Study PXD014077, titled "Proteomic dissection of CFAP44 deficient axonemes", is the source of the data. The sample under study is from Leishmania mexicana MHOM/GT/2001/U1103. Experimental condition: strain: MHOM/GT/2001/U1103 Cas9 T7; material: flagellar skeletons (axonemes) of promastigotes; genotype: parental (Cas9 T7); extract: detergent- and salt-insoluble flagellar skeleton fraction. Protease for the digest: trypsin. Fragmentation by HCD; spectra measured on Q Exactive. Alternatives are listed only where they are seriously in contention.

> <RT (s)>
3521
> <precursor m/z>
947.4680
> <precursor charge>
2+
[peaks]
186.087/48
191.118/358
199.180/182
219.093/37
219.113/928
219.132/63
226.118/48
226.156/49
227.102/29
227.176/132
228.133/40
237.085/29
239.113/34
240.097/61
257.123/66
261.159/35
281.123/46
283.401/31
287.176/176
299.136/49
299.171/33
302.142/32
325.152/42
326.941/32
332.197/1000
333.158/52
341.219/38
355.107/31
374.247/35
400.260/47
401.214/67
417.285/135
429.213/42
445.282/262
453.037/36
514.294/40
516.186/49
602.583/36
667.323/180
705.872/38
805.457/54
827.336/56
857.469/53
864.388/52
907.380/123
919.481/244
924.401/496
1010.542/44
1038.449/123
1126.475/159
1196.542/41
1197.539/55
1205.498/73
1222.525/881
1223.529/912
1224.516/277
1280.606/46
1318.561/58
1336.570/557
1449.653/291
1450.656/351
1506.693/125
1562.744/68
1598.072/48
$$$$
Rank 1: AFIIINPSNPC[+57.0215]GSNFSR
ID confidence: confident
Formula: C83H128N24O25S | Theoretical neutral mass: 1892.9203 Da | Precursor error: +0.6 ppm | Backbone bonds with an ion: 8 of 16 | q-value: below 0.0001 | Source protein: Tyrosine aminotransferase (LMXM_36_2360, E9AT13) | Residues: 217-233 | Taxon: Leishmania mexicana | Stretches of unproven order: A1-F2, P7-S8, P10-C11, G12-R17
Labelled peaks:
m/z 191.118: a2
m/z 199.180: internal-II-CO
m/z 219.113: b2
m/z 227.176: internal-II
m/z 228.133: internal-IN
m/z 261.159: internal-FI
m/z 281.123: internal-NPS-H2O
m/z 299.136: internal-NPS
m/z 332.197: b3
m/z 341.219: internal-IIN
m/z 417.285: a4
m/z 445.282: b4
m/z 516.186: internal-PC[+57.0215]GSN
m/z 667.323: y6
m/z 907.380: y8-NH3
m/z 924.401: y8
m/z 1038.449: y9
m/z 1205.498: y11-NH3
m/z 1222.525: y11
m/z 1223.529: y11 iso1
m/z 1318.561: y12-H2O
m/z 1336.570: y12
m/z 1449.653: y13
m/z 1450.656: y13 iso1
m/z 1562.744: y14